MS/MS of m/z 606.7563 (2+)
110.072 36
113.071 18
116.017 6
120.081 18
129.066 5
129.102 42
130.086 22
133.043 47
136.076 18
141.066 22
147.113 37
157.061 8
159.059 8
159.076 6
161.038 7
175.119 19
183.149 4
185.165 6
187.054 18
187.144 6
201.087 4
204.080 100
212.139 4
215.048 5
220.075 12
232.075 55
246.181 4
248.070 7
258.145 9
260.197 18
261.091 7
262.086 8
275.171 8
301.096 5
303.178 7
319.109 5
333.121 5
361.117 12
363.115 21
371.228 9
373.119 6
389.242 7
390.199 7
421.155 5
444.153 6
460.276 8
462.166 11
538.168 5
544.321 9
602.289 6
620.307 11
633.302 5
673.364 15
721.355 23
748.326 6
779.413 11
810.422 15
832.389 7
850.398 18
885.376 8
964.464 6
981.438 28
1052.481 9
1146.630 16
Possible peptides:
1. C(cam)AMETC(cam)AELK (confidence 0.99)
Theoretical neutral mass: 1211.4985 Da; Mass error: -0.3 ppm; Share of listed intensity explained: 56%; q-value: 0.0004; Measured neutral mass: 1211.498 Da; Order not fixed by the main ion series: none
Peak identities: y1-H2O = 129.102, y1-NH3 = 130.086, a1 = 133.043, y1 = 147.113, int(AE) = 201.087, a2 = 204.080, b2 = 232.075, y2 = 260.197, int(ME) = 261.091, int(TC(cam)) = 262.086, int(TC(cam)A) = 333.121, int(C(cam)AE) = 361.117, b3 = 363.115, y3-H2O = 371.228, y3 = 389.242, y4 = 460.276, int(ETC(cam)A) = 462.166, y5 = 620.307, y6 = 721.355, y7-H2O = 832.389, y7 = 850.398, y8 = 981.438, y9 = 1052.481

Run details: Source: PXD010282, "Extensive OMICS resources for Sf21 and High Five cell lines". Species listed for the study: Spodoptera frugiperda and Trichoplusia ni. Experimental condition: strain: Sf21; material: cells; extract: tryptic peptides, high pH reversed-phase prefractionated; method: MaxQuant Andromeda peak list, HCD FTMS. Peptides were generated by digestion with trypsin. Processing: isotope clusters collapsed and converted to charge 1; other peaks left as measured.